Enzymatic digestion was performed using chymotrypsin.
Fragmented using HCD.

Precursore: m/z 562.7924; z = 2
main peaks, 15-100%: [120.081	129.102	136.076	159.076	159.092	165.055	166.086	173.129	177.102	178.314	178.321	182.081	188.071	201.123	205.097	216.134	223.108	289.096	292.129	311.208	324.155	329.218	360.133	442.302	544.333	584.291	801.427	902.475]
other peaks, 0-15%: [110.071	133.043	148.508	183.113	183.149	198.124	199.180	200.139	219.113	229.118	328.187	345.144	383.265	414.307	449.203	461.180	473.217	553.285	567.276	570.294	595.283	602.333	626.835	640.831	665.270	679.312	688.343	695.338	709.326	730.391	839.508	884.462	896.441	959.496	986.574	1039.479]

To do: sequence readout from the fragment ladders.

The precursor ion (m/z 562.7924, charge 2+) has a neutral mass of 1123.570 Da.

The y series is read from the C-terminus and starts from water plus a proton (19.018):
y1 166.086: +147.068 = F
y2 223.108: +57.022 = G
y3 324.155: +101.047 = T
MH+ - last y ion: 800.42 = a gap (residues unknown)

b series | from N-terminus | start H+ (1.007):
b2 216.134: +215.127 = a gap that could be K + S
b3 329.218: +113.084 = L/I
b4 442.302: +113.084 = L/I
b5 602.333: +160.031 = C(+57.02)
b6 730.391: +128.058 = Q
b7 801.427: +71.036 = A
b8 902.475: +101.048 = T
b9 959.496: +57.021 = G
Going from the last b ion to the whole peptide (MH+ minus water): 147.07 = F

Sequence with mass gaps: <gap 215.127>LLC[+57.0215]QATGF. I and L are not distinguished.

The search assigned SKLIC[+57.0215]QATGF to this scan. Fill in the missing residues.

The gap of 215.127 is SK, calculated 215.127.
The peptide's calculated mass is 1123.570 Da.

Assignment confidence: near certain, 99%
Fragment annotation:
166.09 y1
223.11 y2
324.16 y3
216.13 b2
329.22 b3
442.30 b4
602.33 b5
730.39 b6
801.43 b7
902.48 b8
959.50 b9
205.10 y2-H2O
665.27 y6-H2O
198.12 b2-H2O
311.21 b3-H2O
884.46 b8-H2O
414.31 a4
360.13 internal C[+57.0215]QA
461.18 internal C[+57.0215]QAT
473.22 internal IC[+57.0215]QA
120.08 Imm-F
133.04 Imm-C(cam)